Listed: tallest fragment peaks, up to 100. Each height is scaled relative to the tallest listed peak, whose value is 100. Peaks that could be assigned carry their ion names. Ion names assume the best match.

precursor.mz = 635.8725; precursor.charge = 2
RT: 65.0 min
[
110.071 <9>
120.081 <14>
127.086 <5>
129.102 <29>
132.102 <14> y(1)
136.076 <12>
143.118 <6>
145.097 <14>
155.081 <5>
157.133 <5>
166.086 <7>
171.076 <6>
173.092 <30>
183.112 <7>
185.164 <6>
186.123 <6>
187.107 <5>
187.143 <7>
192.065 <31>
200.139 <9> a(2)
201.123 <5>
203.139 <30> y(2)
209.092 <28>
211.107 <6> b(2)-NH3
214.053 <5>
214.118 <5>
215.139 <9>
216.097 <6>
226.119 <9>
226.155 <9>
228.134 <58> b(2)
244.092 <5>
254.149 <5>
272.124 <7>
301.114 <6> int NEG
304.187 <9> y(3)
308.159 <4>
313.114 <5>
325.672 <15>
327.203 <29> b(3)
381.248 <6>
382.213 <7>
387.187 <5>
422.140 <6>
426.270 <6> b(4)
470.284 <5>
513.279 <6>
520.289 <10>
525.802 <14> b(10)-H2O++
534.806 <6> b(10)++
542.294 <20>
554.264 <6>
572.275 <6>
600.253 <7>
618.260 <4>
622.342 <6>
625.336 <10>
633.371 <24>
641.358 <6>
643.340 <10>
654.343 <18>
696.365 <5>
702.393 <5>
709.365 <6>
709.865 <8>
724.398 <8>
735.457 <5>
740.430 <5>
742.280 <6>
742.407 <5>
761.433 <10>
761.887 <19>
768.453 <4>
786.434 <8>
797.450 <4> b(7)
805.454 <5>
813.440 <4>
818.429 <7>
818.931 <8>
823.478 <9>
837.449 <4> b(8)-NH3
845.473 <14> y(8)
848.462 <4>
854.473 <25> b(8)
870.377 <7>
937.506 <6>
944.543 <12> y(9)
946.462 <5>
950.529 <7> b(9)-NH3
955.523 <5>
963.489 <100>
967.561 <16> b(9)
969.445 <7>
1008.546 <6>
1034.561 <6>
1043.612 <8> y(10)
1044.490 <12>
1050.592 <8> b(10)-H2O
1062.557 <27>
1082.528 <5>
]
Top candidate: INVVKNEGITAL
Conf.: secure
Formula: C56H99N15O18
Theoretical neutral mass: 1269.7293 Da
Protein: Mitochondrial ornithine transporter 1 (SLC25A15, Q9Y619)
Protein positions: 254-265
Taxon: Homo sapiens
Stretches of unproven order: I1-N2, K5-E7

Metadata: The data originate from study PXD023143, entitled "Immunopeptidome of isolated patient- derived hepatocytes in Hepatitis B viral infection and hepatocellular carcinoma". The specimen is from Homo sapiens. Recorded for this sample: extract: HLA-I bound peptides (immunoprecipitation). Data were acquired on peptides that had not been treated with a protease. Measured on Orbitrap Fusion Lumos (HCD).